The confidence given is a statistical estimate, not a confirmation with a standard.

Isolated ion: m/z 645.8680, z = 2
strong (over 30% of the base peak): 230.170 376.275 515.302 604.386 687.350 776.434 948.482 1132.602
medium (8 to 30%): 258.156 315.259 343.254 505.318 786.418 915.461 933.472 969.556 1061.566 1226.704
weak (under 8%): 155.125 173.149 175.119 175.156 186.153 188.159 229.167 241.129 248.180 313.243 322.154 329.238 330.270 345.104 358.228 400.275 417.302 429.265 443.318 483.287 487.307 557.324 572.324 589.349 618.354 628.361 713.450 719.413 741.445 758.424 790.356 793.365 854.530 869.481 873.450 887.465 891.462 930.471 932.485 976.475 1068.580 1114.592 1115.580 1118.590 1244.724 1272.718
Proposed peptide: (+229.16)-IGDGDVEK(+229.16)
Certainty: 99%
Modified residues: a TMT 6/10/11-plex tag on the N-terminus and a TMT 6/10/11-plex tag on K8
Precursor mass error: -1.4 ppm
Explained intensity: 69%
Measured neutral mass: 1289.721 Da
Order taken from the database: none
Peaks accounted for: cleaved tag (230.170) | a1+ (315.259) | b1+ (343.254) | int. GDGD (345.104) | y1+ (376.275) | b2+ (400.275) | a3+ (487.307) | y2+ (505.318) | b3+ (515.302) | b4+ (572.324) | y3+ (604.386) | b5+ (687.350) | y4+ (719.413) | y5-H2O+ (758.424) | y5+ (776.434) | b6+ (786.418) | y6-H2O+ (873.450) | a7+ (887.465) | y6+ (891.462) | b7+ (915.461) | y7-H2O+ (930.471) | y7+ (948.482)

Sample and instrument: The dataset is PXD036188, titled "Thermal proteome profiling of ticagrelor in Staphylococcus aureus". Source species: Staphylococcus aureus. Protease used: trypsin. Data acquired on Q Exactive.